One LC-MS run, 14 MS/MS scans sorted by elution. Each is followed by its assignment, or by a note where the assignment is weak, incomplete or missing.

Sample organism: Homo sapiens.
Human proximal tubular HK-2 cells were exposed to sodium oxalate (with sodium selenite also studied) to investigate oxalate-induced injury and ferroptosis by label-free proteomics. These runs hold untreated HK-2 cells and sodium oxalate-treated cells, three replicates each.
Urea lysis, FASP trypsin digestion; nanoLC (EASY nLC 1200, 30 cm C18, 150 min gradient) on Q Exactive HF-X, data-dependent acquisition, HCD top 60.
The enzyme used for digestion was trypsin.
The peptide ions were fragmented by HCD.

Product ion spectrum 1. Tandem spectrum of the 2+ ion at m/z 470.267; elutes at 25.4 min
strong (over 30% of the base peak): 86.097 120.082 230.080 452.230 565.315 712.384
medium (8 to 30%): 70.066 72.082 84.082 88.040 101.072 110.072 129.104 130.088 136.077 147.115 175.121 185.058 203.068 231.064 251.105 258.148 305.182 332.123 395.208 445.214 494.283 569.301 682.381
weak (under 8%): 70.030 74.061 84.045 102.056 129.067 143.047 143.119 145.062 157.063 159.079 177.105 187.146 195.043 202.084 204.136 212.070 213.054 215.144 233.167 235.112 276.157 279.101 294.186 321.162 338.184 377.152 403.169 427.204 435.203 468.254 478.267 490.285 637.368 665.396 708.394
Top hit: SGLLTYTGK
Conf.: 0.98
Calculated monoisotopic mass: 938.5073 Da; Protein: NADH-cytochrome b5 reductase 1 (CYB5R1, Q9UHQ9); Precursor neutral mass: 938.519 Da; Termini: one end was not made by the enzyme
Explained peaks: 86.097 (imm. L/I); 129.104 (y1-H2O+); 147.115 (y1+); 136.077 (imm. Y); 569.301 (y5+); 682.381 (y6+); 258.148 (b3+); 84.082 (imm. K-NH3); 305.182 (y3+); 130.088 (y1-NH3+); 468.254 (y4+); 145.062 (b2+); 204.136 (y2+); 74.061 (imm. T)

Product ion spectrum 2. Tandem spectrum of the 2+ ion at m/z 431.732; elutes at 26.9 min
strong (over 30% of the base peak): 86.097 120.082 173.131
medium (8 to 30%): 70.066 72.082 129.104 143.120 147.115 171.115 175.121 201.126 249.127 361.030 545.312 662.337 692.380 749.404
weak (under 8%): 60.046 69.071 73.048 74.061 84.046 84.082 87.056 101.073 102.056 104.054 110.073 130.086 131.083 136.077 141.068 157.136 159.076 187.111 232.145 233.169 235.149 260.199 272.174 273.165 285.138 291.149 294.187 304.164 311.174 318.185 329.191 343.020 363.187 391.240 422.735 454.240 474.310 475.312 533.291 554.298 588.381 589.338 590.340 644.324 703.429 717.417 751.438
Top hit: SIEGLMGR
Conf.: 0.60
Precursor neutral mass: 861.449 Da
Explained peaks: 86.097 (imm. L/I); 173.131 (a2+); 662.337 (y6+); 175.121 (y1+); 201.126 (b2+); 533.291 (y5+); 102.056 (imm. E); 84.046 (imm. E-H2O); 60.046 (a1+); 104.054 (imm. M); 644.324 (y6-H2O+); 363.187 (y3+); 232.145 (y2+)

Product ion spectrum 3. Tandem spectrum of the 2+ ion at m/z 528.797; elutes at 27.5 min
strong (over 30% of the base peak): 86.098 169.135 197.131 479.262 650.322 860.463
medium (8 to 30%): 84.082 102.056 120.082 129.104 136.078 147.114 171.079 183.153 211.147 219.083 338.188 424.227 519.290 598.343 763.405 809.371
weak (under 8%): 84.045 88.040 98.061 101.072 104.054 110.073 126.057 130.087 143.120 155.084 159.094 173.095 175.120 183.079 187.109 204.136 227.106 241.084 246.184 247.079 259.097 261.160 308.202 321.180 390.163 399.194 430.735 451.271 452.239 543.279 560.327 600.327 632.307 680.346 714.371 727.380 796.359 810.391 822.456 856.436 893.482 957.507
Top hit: VPPLPEYGGK
Conf.: 0.99
Calculated monoisotopic mass: 1055.5651 Da; Protein: ATP synthase peripheral stalk subunit b, mitochondrial (ATP5PB, P24539); Precursor neutral mass: 1055.579 Da; Termini: one end was not made by the enzyme
Explained peaks: 479.262 (y9++); 860.463 (y8+); 650.322 (y6+); 169.135 (a2+); 86.098 (imm. L/I); 197.131 (b2+); 129.104 (y1-H2O+); 84.082 (imm. K-NH3); 102.056 (imm. E); 424.227 (y4+); 136.078 (imm. Y); 147.114 (y1+); 211.147 (internal-PL); 183.153 (internal-PL-CO); 763.405 (y7+); 957.507 (y9+); 430.735 (y8++); 130.087 (y1-NH3+); 261.160 (y3+); 227.106 (internal-PE); 632.307 (y6-H2O+); 84.045 (imm. E-H2O); 204.136 (y2+); 187.109 (y2-NH3+); 308.202 (internal-PPL)

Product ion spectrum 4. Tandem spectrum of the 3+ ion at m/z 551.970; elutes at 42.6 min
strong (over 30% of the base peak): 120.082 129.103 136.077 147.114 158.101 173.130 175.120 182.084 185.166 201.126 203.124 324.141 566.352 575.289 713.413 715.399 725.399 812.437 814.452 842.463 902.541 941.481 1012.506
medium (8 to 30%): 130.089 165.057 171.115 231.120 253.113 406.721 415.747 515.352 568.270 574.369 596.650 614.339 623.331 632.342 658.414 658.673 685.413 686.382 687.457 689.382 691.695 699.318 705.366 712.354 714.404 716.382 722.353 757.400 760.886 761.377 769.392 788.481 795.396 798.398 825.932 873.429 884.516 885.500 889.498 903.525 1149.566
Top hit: IRPGAAFEPTYIYR
Conf.: 0.75
Precursor neutral mass: 1652.888 Da
Explained peaks: 120.082 (imm. F); 812.437 (y6+); 136.077 (imm. Y); 175.120 (y1+); 566.352 (b6+); 941.481 (y7+); 713.413 (b7+); 842.463 (b8+); 406.721 (y6++); 614.339 (y4+); 795.396 (y6-NH3+)

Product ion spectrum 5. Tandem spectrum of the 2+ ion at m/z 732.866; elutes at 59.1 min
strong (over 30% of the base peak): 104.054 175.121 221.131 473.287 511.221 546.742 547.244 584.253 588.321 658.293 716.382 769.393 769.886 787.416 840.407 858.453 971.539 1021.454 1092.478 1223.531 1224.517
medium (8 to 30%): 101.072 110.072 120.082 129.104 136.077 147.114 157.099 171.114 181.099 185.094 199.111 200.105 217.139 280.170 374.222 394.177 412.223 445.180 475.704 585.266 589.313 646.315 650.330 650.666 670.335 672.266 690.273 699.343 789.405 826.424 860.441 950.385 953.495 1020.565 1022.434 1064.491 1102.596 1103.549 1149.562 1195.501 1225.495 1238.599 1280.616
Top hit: SPMEAQEFGILDK
Conf.: 0.35
Precursor neutral mass: 1463.717 Da
Explained peaks: 104.054 (imm. M); 185.094 (b2+); 157.099 (a2+); 1020.565 (y9+); 120.082 (imm. F); 147.114 (y1+); 129.104 (y1-H2O+); 101.072 (imm. Q); 1149.562 (y10+); 445.180 (b4+); 1280.616 (y11+)

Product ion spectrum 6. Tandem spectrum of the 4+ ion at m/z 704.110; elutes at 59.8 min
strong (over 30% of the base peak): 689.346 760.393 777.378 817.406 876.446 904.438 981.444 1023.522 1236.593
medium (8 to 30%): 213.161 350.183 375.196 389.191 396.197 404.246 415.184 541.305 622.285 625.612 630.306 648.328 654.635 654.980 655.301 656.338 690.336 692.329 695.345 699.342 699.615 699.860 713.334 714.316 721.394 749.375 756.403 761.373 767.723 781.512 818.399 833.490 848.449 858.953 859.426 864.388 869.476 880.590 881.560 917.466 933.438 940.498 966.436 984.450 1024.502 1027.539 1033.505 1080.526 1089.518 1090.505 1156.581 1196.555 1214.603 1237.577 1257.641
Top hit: PSVYHEPSSIGSMALTESALSQHGLSK
Conf.: 0.90
Calculated monoisotopic mass: 2812.3702 Da; Protein: Hyccin (HYCC1, Q9BYI3); Precursor neutral mass: 2812.411 Da
Explained peaks: 713.334 (b6+); 756.403 (y7+); 1257.641 (y12+); 1027.539 (y10+); 966.436 (b9-H2O+); 1196.555 (b23-H2O++); 869.476 (y8+); 404.246 (y4+); 721.394 (y14++); 541.305 (y5+); 1156.581 (y11+); 984.450 (b9+)

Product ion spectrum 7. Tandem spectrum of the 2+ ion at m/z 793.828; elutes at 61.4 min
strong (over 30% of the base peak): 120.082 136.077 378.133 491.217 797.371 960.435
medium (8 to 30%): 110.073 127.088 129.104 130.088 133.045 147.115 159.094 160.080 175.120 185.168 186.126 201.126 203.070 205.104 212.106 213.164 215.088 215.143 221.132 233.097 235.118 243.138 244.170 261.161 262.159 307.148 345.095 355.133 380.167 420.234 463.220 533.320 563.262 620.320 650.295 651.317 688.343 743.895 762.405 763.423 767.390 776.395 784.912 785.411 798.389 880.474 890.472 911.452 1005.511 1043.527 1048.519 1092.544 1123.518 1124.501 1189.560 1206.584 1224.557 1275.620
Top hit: DSC(+57.02)TYYFSWDSR
Conf.: 0.90
Calculated monoisotopic mass: 1585.6144 Da; Protein: Cation-independent mannose-6-phosphate receptor (IGF2R, P11717); Precursor neutral mass: 1585.641 Da; Termini: one end was not made by the enzyme
Explained peaks: 120.082 (imm. F); 136.077 (imm. Y); 960.435 (y7+); 797.371 (y6+); 650.295 (y5+); 1123.518 (y8+); 175.120 (y1+); 1224.557 (y9+); 133.045 (imm. C(cam)); 203.070 (b2+); 345.095 (b3-H2O+); 563.262 (y4+); 159.094 (imm. W)

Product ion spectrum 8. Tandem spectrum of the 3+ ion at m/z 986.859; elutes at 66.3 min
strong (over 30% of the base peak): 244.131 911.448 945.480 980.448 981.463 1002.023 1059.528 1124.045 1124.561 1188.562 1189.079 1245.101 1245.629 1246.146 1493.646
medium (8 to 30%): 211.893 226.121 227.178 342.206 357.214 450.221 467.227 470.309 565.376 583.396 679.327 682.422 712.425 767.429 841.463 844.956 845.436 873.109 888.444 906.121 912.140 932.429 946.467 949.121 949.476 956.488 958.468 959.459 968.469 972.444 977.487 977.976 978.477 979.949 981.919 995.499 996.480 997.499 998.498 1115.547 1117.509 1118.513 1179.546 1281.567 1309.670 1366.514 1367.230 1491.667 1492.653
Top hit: IIDKLEEDINSSMTNSTAASRPPVTLR
Conf.: 0.90
Calculated monoisotopic mass: 2957.5128 Da; Protein: Poly(rC)-binding protein 1 (PCBP1, Q15365); Precursor neutral mass: 2957.555 Da; Termini: one end was not made by the enzyme
Explained peaks: 1188.562 (y22++); 1245.101 (y23++); 1059.528 (y20++); 1124.045 (y21++); 945.480 (y18++); 1002.023 (y19++); 911.448 (y25+++); 888.444 (y17++); 946.467 (b17++); 470.309 (y4-H2O+); 873.109 (y24+++); 712.425 (b6+); 342.206 (b3+); 956.488 (b8+); 841.463 (b7+); 844.956 (y16++); 357.214 (internal-IDK); 227.178 (b2+); 565.376 (b5-H2O+); 682.422 (y6+); 1115.547 (y21-NH3++)

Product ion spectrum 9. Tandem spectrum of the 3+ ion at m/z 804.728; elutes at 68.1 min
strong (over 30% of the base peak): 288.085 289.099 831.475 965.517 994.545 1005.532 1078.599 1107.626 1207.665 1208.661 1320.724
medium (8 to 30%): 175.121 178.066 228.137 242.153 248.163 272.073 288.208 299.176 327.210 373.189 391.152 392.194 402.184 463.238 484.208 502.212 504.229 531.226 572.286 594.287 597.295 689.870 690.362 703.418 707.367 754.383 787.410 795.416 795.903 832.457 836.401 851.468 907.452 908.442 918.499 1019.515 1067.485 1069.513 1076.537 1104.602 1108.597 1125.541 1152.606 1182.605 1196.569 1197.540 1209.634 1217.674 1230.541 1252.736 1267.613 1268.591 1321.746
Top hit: PTKPPPNSYSLYC(+57.02)AELMANMK
Conf.: 0.90
Calculated monoisotopic mass: 2411.1324 Da; Protein: Nucleolar transcription factor 1 (UBTF, P17480); Precursor neutral mass: 2411.162 Da
Explained peaks: 1067.485 (y9+); 907.452 (y8+); 1230.541 (y10+); 836.401 (y7+); 707.367 (y6+); 327.210 (b3+); 594.287 (y5+); 1182.605 (b11+); 463.238 (y4+); 392.194 (y3+); 1069.513 (b10+)

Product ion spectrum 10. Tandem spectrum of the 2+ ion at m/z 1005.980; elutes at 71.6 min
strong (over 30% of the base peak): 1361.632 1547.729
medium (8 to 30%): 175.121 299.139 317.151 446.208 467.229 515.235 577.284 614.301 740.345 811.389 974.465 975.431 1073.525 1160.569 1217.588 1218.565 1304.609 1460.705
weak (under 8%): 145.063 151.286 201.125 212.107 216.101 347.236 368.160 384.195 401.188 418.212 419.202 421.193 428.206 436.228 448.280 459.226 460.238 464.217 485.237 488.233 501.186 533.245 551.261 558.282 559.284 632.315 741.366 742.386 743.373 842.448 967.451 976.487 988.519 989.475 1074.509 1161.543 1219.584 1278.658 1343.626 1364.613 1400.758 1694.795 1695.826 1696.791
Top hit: SGATFSVGSGSVYAYGVMDR
Conf.: 0.99
Calculated monoisotopic mass: 2009.9153 Da; Protein: Proteasome subunit beta type-5 (PSMB5, P28074); Precursor neutral mass: 2009.945 Da; Termini: one end was not made by the enzyme
Explained peaks: 1361.632 (y13+); 1547.729 (y15+); 1217.588 (y11+); 1460.705 (y14+); 1304.609 (y12+); 974.465 (y8+); 740.345 (y6+); 577.284 (y5+); 811.389 (y7+); 299.139 (b4-H2O+); 175.121 (y1+); 1160.569 (y10+); 446.208 (b5-H2O+); 1073.525 (y9+); 317.151 (b4+); 1694.795 (y16+); 533.245 (b6-H2O+); 421.193 (y3+); 632.315 (b7-H2O+); 216.101 (b3+); 1343.626 (y13-H2O+); 145.063 (b2+); 464.217 (b5+); 551.261 (b6+); 436.228 (a5+)

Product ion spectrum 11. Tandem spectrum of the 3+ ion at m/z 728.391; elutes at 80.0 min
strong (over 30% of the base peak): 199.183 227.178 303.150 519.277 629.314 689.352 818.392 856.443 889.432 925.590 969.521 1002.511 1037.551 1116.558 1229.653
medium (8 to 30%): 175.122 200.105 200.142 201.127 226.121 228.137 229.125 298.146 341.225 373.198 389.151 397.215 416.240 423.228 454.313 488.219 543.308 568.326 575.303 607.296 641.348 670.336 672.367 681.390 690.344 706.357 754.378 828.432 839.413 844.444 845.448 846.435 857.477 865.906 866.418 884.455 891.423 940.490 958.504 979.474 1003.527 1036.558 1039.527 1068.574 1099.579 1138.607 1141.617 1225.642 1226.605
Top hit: MK(+43.01)LPQFGISTPGSDLHVNAK
Conf.: 0.20
Other candidates: (+43.01)-MKLPQFGISTPGSDLHVNAK, 0.20
Precursor neutral mass: 2182.151 Da
Explained peaks for the first candidate: 1037.551 (y10+); 519.277 (y10++); 303.150 (b2+); 689.352 (y14-H2O++); 416.240 (b3+); 845.448 (b7+); 1225.642 (b11-H2O+); 200.142 (y2-H2O+); 201.127 (y2-NH3+); 1226.605 (b11-NH3+); 884.455 (y17++); 641.348 (b5+); 940.490 (y9+); 958.504 (b8+); 423.228 (b7++); 568.326 (y5+); 200.105 (b3-NH3++); 1138.607 (y11+)

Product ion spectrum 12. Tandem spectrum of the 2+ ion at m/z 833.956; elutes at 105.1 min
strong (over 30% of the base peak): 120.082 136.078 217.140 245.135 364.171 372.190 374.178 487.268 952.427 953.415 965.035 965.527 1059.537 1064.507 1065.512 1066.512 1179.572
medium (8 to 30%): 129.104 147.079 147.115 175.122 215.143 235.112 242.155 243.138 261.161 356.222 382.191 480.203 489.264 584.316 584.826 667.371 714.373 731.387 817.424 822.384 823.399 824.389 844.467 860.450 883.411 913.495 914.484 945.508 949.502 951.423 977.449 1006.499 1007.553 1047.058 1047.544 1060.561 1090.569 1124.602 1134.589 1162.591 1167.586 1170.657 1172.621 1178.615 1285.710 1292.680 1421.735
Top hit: FSFLLNTLQENVNK
Conf.: 0.95
Calculated monoisotopic mass: 1665.8726 Da; Protein: Exportin-5 (XPO5, Q9HAV4); Precursor neutral mass: 1665.897 Da; Termini: one end was not made by the enzyme
Explained peaks: 120.082 (imm. F); 1059.537 (y9+); 364.171 (b3-H2O+); 1172.621 (y10+); 261.161 (y2+); 147.115 (y1+); 129.104 (y1-H2O+); 1047.544 (b9-NH3+); 844.467 (y7+); 235.112 (b2+); 731.387 (y6+); 945.508 (y8+); 1285.710 (y11+)

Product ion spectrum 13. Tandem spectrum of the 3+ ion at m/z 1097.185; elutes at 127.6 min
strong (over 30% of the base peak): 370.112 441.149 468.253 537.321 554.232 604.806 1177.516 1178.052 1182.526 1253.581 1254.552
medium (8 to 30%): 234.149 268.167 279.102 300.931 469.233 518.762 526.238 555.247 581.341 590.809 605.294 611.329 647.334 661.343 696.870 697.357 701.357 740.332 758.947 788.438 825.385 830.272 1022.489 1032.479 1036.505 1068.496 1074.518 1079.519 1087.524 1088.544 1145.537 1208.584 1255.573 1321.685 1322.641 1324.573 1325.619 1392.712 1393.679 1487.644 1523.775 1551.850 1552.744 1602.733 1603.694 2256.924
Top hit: ATPAFHPVC(+57.02)QVIAMYDYAANNEDELSFSK picked at isotope +1
Conf.: 0.80
Other candidates: ATPAFHPVC(+57.02)QVIAMYDYAAN(+0.98)NEDELSFSK, 0.10
Protein: Intersectin-2 (ITSN2, Q9NZM3); Precursor neutral mass: 3288.533 Da (M+1 peak)
Explained peaks for the first candidate: 1253.581 (y11+); 1182.526 (y10+); 468.253 (y4+); 604.806 (b11++); 1321.685 (b12+); 1208.584 (b11+); 1068.496 (y9+); 1602.733 (y14+); 696.870 (b13++); 1392.712 (b13+); 1032.479 (y18-NH3++); 1145.537 (y20-H2O++); 661.343 (b12++); 1487.644 (y13+); 1523.775 (b14+); 234.149 (y2+); 825.385 (y7+); 581.341 (y5+); 526.238 (y9-NH3++)

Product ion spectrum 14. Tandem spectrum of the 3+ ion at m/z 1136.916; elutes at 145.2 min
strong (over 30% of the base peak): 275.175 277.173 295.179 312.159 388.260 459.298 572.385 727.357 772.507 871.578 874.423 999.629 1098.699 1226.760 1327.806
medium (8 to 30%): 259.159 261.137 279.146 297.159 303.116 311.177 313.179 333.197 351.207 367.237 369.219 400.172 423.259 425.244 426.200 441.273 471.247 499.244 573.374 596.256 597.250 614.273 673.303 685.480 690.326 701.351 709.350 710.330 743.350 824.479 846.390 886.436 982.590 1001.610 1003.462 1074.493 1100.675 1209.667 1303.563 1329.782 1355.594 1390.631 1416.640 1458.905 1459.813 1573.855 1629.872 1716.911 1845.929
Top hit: GMNPVDLFEANDLFESGNMTQVQVSLLALAGK
Conf.: 0.99
Calculated monoisotopic mass: 3407.6741 Da; Protein: Calponin-2 (CNN2, Q99439); Precursor neutral mass: 3407.726 Da; Termini: one end was not made by the enzyme
Explained peaks: 999.629 (y10+); 772.507 (y8+); 1327.806 (y13+); 1098.699 (y11+); 275.175 (y3+); 459.298 (y5+); 871.578 (y9+); 1226.760 (y12+); 388.260 (y4+); 312.159 (internal-PVD); 727.357 (b7+); 874.423 (b8+); 572.385 (y6+); 303.116 (b3+); 982.590 (y10-NH3+); 1716.911 (y17+); 425.244 (internal-PVDL); 1074.493 (b10+); 710.330 (b7-NH3+); 1003.462 (b9+); 685.480 (y7+); 426.200 (internal-NPVD); 614.273 (b6+); 596.256 (b6-H2O+); 1416.640 (b13+); 499.244 (b5+); 1303.563 (b12+); 400.172 (b4+); 709.350 (b7-H2O+); 597.250 (b6-NH3+); 471.247 (a5+); 311.177 (internal-NPV)